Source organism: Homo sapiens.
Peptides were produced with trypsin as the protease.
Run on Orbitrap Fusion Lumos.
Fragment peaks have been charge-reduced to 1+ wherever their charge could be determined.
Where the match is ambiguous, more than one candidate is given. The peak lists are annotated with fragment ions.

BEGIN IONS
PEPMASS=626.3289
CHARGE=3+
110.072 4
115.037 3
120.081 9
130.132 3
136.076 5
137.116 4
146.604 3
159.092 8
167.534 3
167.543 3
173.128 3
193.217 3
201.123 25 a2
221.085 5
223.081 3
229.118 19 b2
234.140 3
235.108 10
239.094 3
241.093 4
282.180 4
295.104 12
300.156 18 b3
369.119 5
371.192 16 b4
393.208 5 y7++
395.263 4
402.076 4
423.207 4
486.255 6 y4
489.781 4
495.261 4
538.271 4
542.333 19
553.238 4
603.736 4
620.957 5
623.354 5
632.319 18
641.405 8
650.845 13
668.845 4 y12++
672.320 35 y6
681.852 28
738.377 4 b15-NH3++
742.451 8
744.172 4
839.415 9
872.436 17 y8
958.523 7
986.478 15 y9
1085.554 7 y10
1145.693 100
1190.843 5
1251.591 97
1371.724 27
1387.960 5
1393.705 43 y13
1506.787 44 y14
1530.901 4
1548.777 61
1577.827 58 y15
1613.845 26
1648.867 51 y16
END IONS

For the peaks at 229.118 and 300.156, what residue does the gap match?
The gap equals 71.038 and corresponds to alanine (A), which has a residue mass of 71.037.

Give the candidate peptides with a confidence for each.
DLAALGDK[Label:13C(6)15N(2)]VNSLGETAER[Label:13C(6)15N(4)]
ID confidence: high, 99%

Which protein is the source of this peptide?
Spectrin alpha chain, non-erythrocytic 1 (SPTAN1, Q13813), residues 1281 to 1298.

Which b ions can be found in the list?
b2, b3 and b4.